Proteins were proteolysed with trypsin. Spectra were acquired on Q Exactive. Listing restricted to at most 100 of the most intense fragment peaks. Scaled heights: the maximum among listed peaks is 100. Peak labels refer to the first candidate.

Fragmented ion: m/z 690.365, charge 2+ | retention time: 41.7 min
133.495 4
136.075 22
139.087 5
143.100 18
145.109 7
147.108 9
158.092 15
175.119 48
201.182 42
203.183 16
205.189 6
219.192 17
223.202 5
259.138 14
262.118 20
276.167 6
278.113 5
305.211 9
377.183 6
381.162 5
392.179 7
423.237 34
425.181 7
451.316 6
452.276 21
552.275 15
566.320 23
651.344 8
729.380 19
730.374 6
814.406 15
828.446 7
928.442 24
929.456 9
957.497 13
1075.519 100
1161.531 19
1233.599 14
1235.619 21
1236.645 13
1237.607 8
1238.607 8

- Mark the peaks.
  136.075 = imm Y | 158.092 = y1-NH3 | 175.119 = y1 | 259.138 = y2-NH3 | 276.167 = y2 | 278.113 = int NY | 305.211 = tag ion | 377.183 = int NYV | 392.179 = int YVE | 423.237 = y3 | 452.276 = b1 | 552.275 = y4 | 566.320 = b2 | 651.344 = y5 | 729.380 = b3 | 814.406 = y6 | 828.446 = b4 | 928.442 = y7 | 957.497 = b5

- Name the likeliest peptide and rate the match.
  [iTRAQ8plex]-FNYVEFTR [99%]

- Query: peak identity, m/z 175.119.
  The annotation at m/z 175.119 is y1, which stands for the last residue (R), charge 1+.